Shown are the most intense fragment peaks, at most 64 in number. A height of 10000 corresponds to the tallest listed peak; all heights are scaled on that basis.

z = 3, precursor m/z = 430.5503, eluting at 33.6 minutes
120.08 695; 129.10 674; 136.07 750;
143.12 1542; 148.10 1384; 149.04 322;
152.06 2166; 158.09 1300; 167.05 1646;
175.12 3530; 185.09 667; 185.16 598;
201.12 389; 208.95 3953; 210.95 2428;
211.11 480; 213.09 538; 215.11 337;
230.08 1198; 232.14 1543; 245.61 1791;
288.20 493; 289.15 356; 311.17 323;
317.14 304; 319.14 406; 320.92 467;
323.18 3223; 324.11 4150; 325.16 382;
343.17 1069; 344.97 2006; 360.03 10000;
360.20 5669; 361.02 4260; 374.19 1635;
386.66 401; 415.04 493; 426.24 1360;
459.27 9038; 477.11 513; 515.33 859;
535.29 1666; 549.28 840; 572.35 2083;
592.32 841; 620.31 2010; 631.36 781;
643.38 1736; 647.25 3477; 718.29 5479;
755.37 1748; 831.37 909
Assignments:
175.12	y1+ +R
232.14	y2+ +G
360.20	y3+ +Q
459.27	y4+ +V
572.35	y5+ +L
643.38	y6+ +A
324.11	b2+ +RS[Phospho]
647.25	b5+ +PPE
718.29	b6+ +A
831.37	b7+ +L
158.09	y1-NH3+
215.11	y2-NH3+
343.17	y3-NH3+
323.18	b3-H3PO4+
549.28	b5-H3PO4+
620.31	b6-H3PO4+
Top candidate: RS[Phospho]PPEALVQGR
Chance of being right: 0.99
Theoretical neutral mass: 1288.6289 Da
Backbone bonds with an ion: 7 of 10
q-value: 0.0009
Species: Homo sapiens
Specificity: one end was not made by the enzyme
Stretches of unproven order: R1-S2, P3-E5

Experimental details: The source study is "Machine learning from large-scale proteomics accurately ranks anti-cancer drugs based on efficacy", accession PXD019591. The origin of the sample is Homo sapiens. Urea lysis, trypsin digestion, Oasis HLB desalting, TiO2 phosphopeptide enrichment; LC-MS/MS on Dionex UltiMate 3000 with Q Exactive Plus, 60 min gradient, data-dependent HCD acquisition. Conditions of this sample: material: cancer cell line. Digestion protease: trypsin. The instrument in this experiment was Q Exactive Plus.